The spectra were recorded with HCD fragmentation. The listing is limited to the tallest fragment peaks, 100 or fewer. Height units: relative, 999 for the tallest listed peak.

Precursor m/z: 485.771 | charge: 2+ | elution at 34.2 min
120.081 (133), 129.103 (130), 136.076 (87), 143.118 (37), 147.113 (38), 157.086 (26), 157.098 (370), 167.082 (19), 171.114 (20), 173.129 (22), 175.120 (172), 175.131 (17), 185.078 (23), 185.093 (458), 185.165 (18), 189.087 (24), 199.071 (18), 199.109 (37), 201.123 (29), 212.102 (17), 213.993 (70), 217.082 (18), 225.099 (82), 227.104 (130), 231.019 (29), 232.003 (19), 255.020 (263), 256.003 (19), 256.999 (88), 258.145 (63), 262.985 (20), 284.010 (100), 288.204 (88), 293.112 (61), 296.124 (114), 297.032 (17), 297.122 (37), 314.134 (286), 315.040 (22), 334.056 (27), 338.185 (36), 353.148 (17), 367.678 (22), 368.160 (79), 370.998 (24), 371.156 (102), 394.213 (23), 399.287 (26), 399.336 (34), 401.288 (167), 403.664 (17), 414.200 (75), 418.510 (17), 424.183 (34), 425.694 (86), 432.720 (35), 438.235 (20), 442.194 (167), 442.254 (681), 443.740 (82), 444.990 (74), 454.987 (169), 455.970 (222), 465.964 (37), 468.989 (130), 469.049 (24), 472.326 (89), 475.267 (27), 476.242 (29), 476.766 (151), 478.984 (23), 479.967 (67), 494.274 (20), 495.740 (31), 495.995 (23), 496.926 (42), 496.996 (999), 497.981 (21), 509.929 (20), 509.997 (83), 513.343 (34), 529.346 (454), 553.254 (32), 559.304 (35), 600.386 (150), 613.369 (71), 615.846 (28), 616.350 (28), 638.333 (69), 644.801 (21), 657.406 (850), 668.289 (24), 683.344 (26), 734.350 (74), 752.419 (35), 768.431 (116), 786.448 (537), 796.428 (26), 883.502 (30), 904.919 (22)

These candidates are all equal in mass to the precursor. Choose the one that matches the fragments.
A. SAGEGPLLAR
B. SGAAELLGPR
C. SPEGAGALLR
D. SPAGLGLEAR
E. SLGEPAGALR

C (SPEGAGALLR). Matched b and y ions: 5 for A, 4 for B, 16 for C, 6 for D and 8 for E.

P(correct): 99%
Ion assignments: y7 657.406 | y9^2+ 442.254 | y8 786.448 | b2 185.093 | y5 529.346 | a2 157.098 | b3 314.134 | y1 175.120 | y3 401.288 | b5 442.194 | parent-H2O^2+ 476.766 | y6 600.386 | int PE 227.104 | y8-H2O 768.431 | b3-H2O 296.124 | b4 371.156 | y4 472.326 | y2 288.204 | a5 414.200 | int PE-CO 199.109 | b5-H2O 424.183 | y9 883.502 | b8 683.344 | b9 796.428 | b2-H2O 167.082 | b4-H2O 353.148